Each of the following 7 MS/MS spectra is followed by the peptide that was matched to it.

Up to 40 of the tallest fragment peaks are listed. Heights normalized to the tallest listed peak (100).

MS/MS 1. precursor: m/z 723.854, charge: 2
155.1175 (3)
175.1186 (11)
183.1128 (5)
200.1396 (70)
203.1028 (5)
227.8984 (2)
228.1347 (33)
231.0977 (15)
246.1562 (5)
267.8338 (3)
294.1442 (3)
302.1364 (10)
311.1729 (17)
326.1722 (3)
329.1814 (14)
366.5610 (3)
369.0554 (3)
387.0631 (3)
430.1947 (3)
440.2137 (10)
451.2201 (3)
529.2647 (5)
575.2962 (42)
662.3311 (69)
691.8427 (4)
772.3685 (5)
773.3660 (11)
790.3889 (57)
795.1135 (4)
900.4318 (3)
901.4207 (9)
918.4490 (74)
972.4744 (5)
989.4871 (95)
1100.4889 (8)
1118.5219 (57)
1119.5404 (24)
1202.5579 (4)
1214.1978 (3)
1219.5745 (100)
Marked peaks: 175.1186 (y1 +R), 246.1562 (y2 +A), 575.2962 (y5 +PTM), 662.3311 (y6 +S), 790.3889 (y7 +Q), 918.4490 (y8 +Q), 989.4871 (y9 +A), 1118.5219 (y10 +E), 1219.5745 (y11 +T), 228.1347 (b2 +NL), 329.1814 (b3 +T), 529.2647 (b5 +EA), 772.3685 (y7-H2O), 773.3660 (y7-NH3), 900.4318 (y8-H2O), 901.4207 (y8-NH3), 451.2201 (y8-NH3^2), 1202.5579 (y11-NH3), 311.1729 (b3-H2O), 440.2137 (b4-H2O), 200.1396 (a2), 203.1028 (int TE-CO), 231.0977 (int TE), 302.1364 (int TEA), 430.1947 (int TEAQ)
Match: NLTEAQQSPTMAR
Estimated probability: 0.99
Not ruled out: none
Share of listed intensity explained: 91% | From protein: Late secretory pathway protein AVL9 homolog (LOC113501492, A0A7E5WE76) | Observed mass: 1445.693 Da

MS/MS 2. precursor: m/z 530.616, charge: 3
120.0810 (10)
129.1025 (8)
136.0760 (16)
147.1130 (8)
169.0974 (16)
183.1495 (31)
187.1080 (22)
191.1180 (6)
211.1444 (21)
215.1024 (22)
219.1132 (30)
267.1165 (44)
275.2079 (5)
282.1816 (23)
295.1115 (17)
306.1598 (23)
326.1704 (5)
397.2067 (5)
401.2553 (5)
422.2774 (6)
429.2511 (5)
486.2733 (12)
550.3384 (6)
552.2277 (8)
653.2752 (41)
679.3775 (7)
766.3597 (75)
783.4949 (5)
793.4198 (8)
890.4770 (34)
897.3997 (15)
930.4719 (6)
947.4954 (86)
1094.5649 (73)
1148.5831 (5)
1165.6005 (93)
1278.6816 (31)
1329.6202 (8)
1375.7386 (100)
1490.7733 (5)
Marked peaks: 147.1130 (y1 +K), 275.2079 (y2 +K), 422.2774 (y3 +F), 550.3384 (y4 +Q), 679.3775 (y5 +E), 793.4198 (y6 +N), 890.4770 (y7 +P), 947.4954 (y8 +G), 1094.5649 (y9 +F), 1165.6005 (y10 +A), 1278.6816 (y11 +L), 1375.7386 (y12 +P), 1490.7733 (y13 +D), 215.1024 (b2 +VD), 129.1025 (y1-H2O), 930.4719 (y8-NH3), 1148.5831 (y10-NH3), 187.1080 (a2), 183.1495 (int PL-CO), 191.1180 (int AF-CO), 211.1444 (int PL), 219.1132 (int AF), 282.1816 (int PLA), 326.1704 (int DPL), 397.2067 (int DPLA), 429.2511 (int PLAF), 486.2733 (int PLAFG), 120.0810 (immonium F)
Match: VDPLAFGPNEQFKK
Estimated probability: 0.99
Not ruled out: none
Share of listed intensity explained: 71% | From protein: Late endosomal/lysosomal adaptor and MAPK and MTOR activator 4 (LOC113498659, A0A7E5W1S7) | Observed mass: 1588.826 Da

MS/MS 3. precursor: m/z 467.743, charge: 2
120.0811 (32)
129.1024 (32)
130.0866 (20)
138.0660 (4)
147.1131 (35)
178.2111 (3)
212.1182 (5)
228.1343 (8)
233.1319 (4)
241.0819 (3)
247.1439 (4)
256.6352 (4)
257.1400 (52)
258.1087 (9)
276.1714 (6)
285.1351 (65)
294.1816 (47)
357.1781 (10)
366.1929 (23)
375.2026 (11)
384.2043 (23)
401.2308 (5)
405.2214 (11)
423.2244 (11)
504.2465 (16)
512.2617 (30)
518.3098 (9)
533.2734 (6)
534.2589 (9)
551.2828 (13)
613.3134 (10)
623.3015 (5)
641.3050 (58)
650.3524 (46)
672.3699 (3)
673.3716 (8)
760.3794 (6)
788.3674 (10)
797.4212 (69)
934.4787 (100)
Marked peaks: 147.1131 (y1 +K), 294.1816 (y2 +F), 423.2244 (y3 +E), 650.3524 (y6 +GGL), 797.4212 (y7 +F), 285.1351 (b2 +HF), 512.2617 (b5 +GGL), 256.6352 (b5^2), 641.3050 (b6 +E), 788.3674 (b7 +F), 129.1024 (y1-H2O), 130.0866 (y1-NH3), 276.1714 (y2-H2O), 257.1400 (a2), 613.3134 (a6), 760.3794 (a7), 934.4787 (precursor), 228.1343 (int GGL), 357.1781 (int GGLE), 375.2026 (int FGGL), 120.0811 (immonium F)
Match: HFGGLEFK
Estimated probability: 0.99
Not ruled out: none
Share of listed intensity explained: 80% | From protein: SFRICE_010892 (SFRICE_010892, A0A2H1WJ39) | Observed mass: 933.471 Da

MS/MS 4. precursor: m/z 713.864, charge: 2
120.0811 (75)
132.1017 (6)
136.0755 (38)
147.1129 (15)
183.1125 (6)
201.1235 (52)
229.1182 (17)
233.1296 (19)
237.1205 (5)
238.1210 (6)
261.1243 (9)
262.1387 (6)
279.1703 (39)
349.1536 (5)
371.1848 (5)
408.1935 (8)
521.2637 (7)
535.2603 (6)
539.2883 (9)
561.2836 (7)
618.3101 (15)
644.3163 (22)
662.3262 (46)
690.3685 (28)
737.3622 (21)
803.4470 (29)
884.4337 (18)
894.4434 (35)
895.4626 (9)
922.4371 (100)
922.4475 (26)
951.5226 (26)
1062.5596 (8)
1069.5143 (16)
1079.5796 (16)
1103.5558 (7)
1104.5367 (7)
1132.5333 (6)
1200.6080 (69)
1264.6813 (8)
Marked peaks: 147.1129 (y1 +K), 262.1387 (y2 +D), 690.3685 (y6), 803.4470 (y7 +L), 349.1536 (b3 +YGQ), 737.3622 (b6 +QFL), 120.0811 (immonium F), 136.0755 (immonium Y)
Match: YGQQFLTEVVDK
Estimated probability: 0.90
Not ruled out: none
Share of listed intensity explained: 25% | From protein: Proteasome assembly chaperone 2 (LOC113499418, A0A7E5W500) | Observed mass: 1425.713 Da

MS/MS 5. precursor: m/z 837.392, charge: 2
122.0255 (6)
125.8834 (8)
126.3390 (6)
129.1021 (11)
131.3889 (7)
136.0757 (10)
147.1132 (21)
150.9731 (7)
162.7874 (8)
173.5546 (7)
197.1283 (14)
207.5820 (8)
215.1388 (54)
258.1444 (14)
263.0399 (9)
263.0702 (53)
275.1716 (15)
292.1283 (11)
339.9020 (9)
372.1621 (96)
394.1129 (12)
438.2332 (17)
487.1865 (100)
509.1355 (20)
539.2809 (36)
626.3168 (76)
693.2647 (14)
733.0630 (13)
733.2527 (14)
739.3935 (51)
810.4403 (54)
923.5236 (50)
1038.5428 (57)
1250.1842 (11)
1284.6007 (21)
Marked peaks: 147.1132 (y1 +K), 275.1716 (y2 +Q), 438.2332 (y3 +Y), 539.2809 (y4 +T), 626.3168 (y5 +S), 739.3935 (y6 +L), 810.4403 (y7 +A), 923.5236 (y8 +L), 1038.5428 (y9 +D), 1284.6007 (y11 +DM), 129.1021 (y1-H2O), 258.1444 (y2-NH3), 372.1621 (b3-H2O), 487.1865 (b4-H2O), 733.2527 (b6-H2O), 215.1388 (a2), 263.0702 (int M(+15.99)D), 292.1283 (int YQ), 394.1129 (int M(+15.99)DM), 509.1355 (int M(+15.99)DMD), 136.0757 (immonium Y)
Match: EIM(+15.99)DMDLALSTYQK
Estimated probability: 0.99
Not ruled out: none
Share of listed intensity explained: 86% | Observed mass: 1672.769 Da

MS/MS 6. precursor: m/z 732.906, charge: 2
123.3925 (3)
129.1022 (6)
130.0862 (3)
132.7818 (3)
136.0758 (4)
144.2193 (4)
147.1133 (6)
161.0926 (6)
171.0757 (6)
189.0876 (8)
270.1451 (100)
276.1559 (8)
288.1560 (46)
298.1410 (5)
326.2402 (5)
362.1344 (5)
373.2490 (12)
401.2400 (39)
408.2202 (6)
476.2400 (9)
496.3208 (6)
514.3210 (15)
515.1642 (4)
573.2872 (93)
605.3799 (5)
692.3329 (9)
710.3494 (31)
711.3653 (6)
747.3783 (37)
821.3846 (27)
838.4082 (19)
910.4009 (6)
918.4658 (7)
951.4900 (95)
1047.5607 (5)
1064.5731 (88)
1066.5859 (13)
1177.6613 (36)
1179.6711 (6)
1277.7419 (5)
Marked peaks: 147.1133 (y1 +K), 276.1559 (y2 +E), 476.2400 (y4 +AE), 573.2872 (y5 +P), 710.3494 (y6 +H), 838.4082 (y7 +Q), 951.4900 (y8 +L), 1064.5731 (y9 +L), 1177.6613 (y10 +I), 189.0876 (b2 +ST), 288.1560 (b3 +V), 401.2400 (b4 +I), 514.3210 (b5 +L), 129.1022 (y1-H2O), 130.0862 (y1-NH3), 692.3329 (y6-H2O), 821.3846 (y7-NH3), 171.0757 (b2-H2O), 270.1451 (b3-H2O), 161.0926 (a2), 298.1410 (int PAE)
Match: STVILLQHPAEEK
Estimated probability: 0.99
Not ruled out: none
Share of listed intensity explained: 82% | Observed mass: 1463.797 Da

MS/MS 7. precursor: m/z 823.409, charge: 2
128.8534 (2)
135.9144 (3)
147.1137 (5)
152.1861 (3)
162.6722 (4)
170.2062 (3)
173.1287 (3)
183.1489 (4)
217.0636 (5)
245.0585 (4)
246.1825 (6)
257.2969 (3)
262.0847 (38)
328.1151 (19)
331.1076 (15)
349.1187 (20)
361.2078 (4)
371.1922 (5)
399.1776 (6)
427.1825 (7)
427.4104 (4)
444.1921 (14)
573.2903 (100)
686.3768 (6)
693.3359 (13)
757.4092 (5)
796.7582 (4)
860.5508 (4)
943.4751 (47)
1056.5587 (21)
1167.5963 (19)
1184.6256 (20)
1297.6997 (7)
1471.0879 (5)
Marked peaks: 147.1137 (y1 +K), 246.1825 (y2 +V), 361.2078 (y3 +D), 573.2903 (y5 +PD), 686.3768 (y6 +L), 757.4092 (y7 +A), 943.4751 (y9 +GE), 1056.5587 (y10 +L), 1184.6256 (y11 +Q), 1297.6997 (y12 +I), 262.0847 (b2 +M(+15.99)N), 349.1187 (b3 +S), 1167.5963 (y11-NH3), 245.0585 (b2-NH3), 331.1076 (b3-H2O), 444.1921 (b4-H2O), 328.1151 (int PDD), 371.1922 (int LGEA), 427.1825 (int PDDV)
Match: M(+15.99)NSIQLGEALPDDVK
Estimated probability: 0.99
Not ruled out: none
Share of listed intensity explained: 85% | From protein: Hsp70-binding protein 1 (LOC113495605, A0A7E5VPK9) | Observed mass: 1644.803 Da

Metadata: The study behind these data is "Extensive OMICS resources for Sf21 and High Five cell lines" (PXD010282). Species listed for the study: Spodoptera frugiperda and Trichoplusia ni. The sample was digested using trypsin. Note that fragments of known charge are reported as if singly charged.